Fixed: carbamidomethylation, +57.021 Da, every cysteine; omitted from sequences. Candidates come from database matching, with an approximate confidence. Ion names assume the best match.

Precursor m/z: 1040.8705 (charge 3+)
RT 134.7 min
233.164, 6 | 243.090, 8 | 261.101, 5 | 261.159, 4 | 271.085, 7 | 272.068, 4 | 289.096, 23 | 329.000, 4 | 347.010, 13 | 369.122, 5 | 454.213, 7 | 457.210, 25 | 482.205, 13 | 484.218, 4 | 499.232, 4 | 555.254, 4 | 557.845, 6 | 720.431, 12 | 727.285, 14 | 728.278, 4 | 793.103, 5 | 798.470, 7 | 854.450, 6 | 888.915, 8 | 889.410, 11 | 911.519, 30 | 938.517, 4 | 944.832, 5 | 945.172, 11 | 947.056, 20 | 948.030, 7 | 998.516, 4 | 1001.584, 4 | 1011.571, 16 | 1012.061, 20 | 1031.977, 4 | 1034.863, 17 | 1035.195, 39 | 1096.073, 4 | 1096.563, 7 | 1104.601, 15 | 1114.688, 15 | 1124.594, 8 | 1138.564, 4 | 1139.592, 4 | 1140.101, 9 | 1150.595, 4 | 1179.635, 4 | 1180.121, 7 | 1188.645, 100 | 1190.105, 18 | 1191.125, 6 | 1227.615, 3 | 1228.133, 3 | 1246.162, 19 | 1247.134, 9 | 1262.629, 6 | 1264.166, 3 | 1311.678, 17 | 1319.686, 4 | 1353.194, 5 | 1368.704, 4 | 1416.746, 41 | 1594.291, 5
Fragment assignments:
ion	m/z
y10	1114.688
y10(2+)	557.845
y13(2+) +PID	720.431
y15(2+) +GV	798.470
y17(2+) +PE	911.519
y19(2+) +EA	1011.571
y20(2+) +W	1104.601
y21(2+) +A	1140.101
y22(2+) +P	1188.645
y23(2+) +D	1246.162
y24(2+) +M	1311.678
y26(2+) +PI	1416.746
y26(3+)	944.832
b2 +QC	289.096
b4 +PI	499.232
y18-NH3(2+)	938.517
y20-NH3(2+)	1096.073
y22-H2O(2+)	1179.635
y22-NH3(2+)	1180.121
b2-H2O	271.085
b2-NH3	272.068
b3-NH3	369.122
b4-NH3	482.205
b6-H2O	727.285
b6-NH3	728.278
a2	261.101
parent-H2O(3+)	1034.863
parent-NH3(3+)	1035.195
internal-IF-CO	233.164
internal-IF	261.159
internal-PIMD	457.210
internal-PAWE	484.218
internal-PAWEA	555.254
y26(3+) iso1	945.172
Putative peptide: QCPIMDPAWEAPEGVPIDAIIFGGRRPK
How sure: fairly confident
Modified residues: only the fixed ones
Elemental formula: C140H218N38O39S2
Calculated monoisotopic mass: 3119.5685 Da
Intensity explained: 70%
Bonds covered: 11 of 27
Observed mass: 3119.590 Da
Residues whose order the peaks leave open: Q1-C2, P3-I4, E10-A11, P12-E13, G14-V15, P16-D18, A19-K28

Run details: Organisms in this study: Homo sapiens and Mus musculus. enzyme=trypsin. Acquired on Q Exactive.